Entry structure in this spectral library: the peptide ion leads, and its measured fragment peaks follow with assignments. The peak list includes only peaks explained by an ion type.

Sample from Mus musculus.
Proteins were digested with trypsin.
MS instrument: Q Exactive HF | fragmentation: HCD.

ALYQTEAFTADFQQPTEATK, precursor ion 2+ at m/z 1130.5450
(147.113,84) <y1+>
(185.129,116) <b2+>
(302.136,143) <TEA internal>
(319.197,137) <y3+>
(348.194,95) <b3+>
(560.274,89) <b5-NH3+>
(628.331,145) <y6-H2O+>
(646.343,1000) <y6+>
(757.373,254) <y7-NH3+>
(774.395,137) <y7+>
(907.433,91) <b8-NH3+>
(1049.524,274) <y9+>
(1164.548,242) <y10+>
(1235.596,330) <y11+>
(1336.643,552) <y12+>
(1483.703,372) <y13+>
(1554.741,353) <y14+>
(1784.832,214) <y16+>
Confidence in the match: very high

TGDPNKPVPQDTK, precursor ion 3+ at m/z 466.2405
(147.113,129) <y1+>
(159.077,314) <b2+>
(248.160,324) <y2+>
(256.093,59) <b3-H2O+>
(270.110,77) <GDP internal>
(274.104,237) <b3+>
(294.654,83) <y5++>
(340.199,216) <PNK internal>
(341.146,284) <PQD internal>
(355.678,118) <b7++>
(363.188,172) <y3+>
(536.321,135) <PNKPV internal>
(553.799,67) <y10-NH3++>
(562.311,229) <y10++>
(570.290,83) <y5-H2O+>
(588.299,1000) <y5+>
(784.421,550) <y7+>
(912.516,83) <y8+>
Confidence in the match: very high

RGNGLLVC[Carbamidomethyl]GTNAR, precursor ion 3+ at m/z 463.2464
(175.119,149) <y1+>
(218.059,40) <C[Carbamidomethyl]G internal>
(229.129,40) <y2-NH3+>
(246.157,54) <y2+>
(319.108,36) <C[Carbamidomethyl]GT internal>
(330.648,74) <y6-H2O++>
(331.141,51) <y6-NH3++>
(339.654,111) <y6++>
(343.173,33) <y3-NH3+>
(357.202,33) <a4+>
(360.200,63) <y3+>
(385.194,215) <b4+>
(461.247,103) <y4+>
(470.285,151) <a5+>
(498.279,638) <b5+>
(518.269,525) <y5+>
(583.368,413) <a6+>
(611.363,972) <b6+>
(660.290,73) <y6-H2O+>
(661.279,49) <y6-NH3+>
(678.299,1000) <y6+>
(682.435,233) <a7+>
(710.431,254) <b7+>
(777.368,241) <y7+>
Confidence in the match: very high

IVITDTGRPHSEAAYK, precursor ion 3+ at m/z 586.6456
(147.113,187) <y1+>
(185.165,1000) <a2+>
(187.144,44) <IT-CO internal>
(213.160,471) <b2+>
(215.140,46) <IT internal>
(217.082,48) <TD internal>
(292.165,58) <y2-H2O+>
(310.176,196) <y2+>
(381.214,54) <y3+>
(452.251,85) <y4+>
(558.284,34) <y10++>
(599.804,28) <y11-H2O++>
(608.809,242) <y11++>
(666.321,190) <y12++>
(668.327,55) <y6+>
(708.336,68) <y13-NH3++>
(716.845,664) <y13++>
(764.380,73) <y14-H2O++>
(773.388,974) <y14++>
(822.921,174) <y15++>
(902.438,54) <y8+>
Confidence in the match: very high